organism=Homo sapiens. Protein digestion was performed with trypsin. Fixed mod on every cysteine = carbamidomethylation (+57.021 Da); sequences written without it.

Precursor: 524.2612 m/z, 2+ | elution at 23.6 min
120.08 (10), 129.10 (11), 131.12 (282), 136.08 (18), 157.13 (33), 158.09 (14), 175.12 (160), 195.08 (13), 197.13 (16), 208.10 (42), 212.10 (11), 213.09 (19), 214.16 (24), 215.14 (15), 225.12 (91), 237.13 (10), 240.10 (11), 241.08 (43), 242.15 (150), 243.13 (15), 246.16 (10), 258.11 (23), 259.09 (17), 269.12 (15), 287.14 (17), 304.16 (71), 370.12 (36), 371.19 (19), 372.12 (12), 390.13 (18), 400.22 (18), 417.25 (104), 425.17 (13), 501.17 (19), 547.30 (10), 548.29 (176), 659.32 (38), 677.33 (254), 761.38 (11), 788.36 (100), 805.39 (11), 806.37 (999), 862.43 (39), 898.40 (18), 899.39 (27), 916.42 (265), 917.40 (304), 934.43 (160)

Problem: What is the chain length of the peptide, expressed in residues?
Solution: 8 residues.

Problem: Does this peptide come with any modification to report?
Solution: Yes, it bears deamidation on Q7.

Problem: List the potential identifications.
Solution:
1. LQEEMLQ(deam)R: 99%

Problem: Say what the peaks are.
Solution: 158.09 (y1-NH3), 175.12 (y1), 214.16 (a2), 215.14 (int LQ(deam)-CO), 225.12 (b2-NH3), 240.10 (int QE-H2O), 241.08 (int EE-H2O), 242.15 (b2), 243.13 (int LQ(deam)), 258.11 (int QE), 259.09 (int EE), 287.14 (y2-NH3), 304.16 (y2), 371.19 (b3), 372.12 (int EEM-H2O), 390.13 (int EEM), 400.22 (y3-NH3), 417.25 (y3), 548.29 (y4), 659.32 (y5-H2O), 677.33 (y5), 788.36 (y6-H2O), 806.37 (y6), 916.42 (y7-H2O), 917.40 (y7-NH3), 934.43 (y7)

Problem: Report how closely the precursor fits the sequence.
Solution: The mass error is +1.1 ppm, as the calculated m/z is 524.2606.

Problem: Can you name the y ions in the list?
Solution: y1, y2, y3, y4, y5, y6 and y7.

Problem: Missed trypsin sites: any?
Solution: None present.